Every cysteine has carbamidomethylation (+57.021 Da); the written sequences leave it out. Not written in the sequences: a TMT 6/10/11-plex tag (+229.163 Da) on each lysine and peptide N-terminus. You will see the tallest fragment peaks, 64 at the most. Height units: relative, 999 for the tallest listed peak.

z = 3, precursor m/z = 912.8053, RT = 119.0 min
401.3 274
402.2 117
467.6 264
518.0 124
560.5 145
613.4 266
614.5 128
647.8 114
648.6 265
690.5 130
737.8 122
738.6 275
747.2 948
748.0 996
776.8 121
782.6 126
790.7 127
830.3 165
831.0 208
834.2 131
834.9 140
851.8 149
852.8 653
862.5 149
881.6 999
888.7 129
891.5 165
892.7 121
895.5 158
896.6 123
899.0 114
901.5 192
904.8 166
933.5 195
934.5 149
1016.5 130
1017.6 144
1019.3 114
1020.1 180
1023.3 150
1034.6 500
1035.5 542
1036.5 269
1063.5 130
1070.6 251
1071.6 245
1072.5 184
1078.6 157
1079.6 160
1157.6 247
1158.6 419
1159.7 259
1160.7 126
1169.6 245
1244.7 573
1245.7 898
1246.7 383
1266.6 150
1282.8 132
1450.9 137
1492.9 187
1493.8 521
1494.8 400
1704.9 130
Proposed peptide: EQFNNATPIPTHSCPLSPDLIR (confidence 99%)
Molecular formula: C117[13C]4H191N32[15N]O37S
Calculated monoisotopic mass: 2735.3904 Da
Mass error: +1.3 ppm
Bonds covered: 10 of 21
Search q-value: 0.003
Observed mass: 2735.394 Da
Annotation: y3 +LIR (401.3) | y5 +PD (613.4) | y9 (1070.6) | y10 +S (1157.6) | y11^2 +H (647.8) | y13 +PT (1492.9) | y13^2 (747.2) | b5 (862.5) | b6 +A (933.5) | b7 +T (1034.6) | b9 +PI (1244.7) | b12^2 +PTH (790.7) | b13^2 +S (834.2) | b16^2 +CPL (1019.3) | b7-H2O (1016.5) | y5 M+1 (614.5) | b6 M+1 (934.5)

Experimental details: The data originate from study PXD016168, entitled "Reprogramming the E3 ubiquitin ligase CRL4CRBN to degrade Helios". This one is from Homo sapiens. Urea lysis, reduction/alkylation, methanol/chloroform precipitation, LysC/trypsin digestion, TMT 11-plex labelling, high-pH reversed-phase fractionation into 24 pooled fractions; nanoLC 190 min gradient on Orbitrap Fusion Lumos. Experimental condition: run type: fraction series; strain: Jurkat; material: cells; health: T-cell acute lymphoblastic leukemia cell line; time: 4 hours; tmt channels: vehicle (DMSO) x3, ALV1 1 µM, ALV2 1 µM; fraction: 10. The protease used was trypsin. Fragmentation by CID; spectra measured on Orbitrap Fusion Lumos. Fragments were measured at unit resolution, so match them within 0.5 m/z.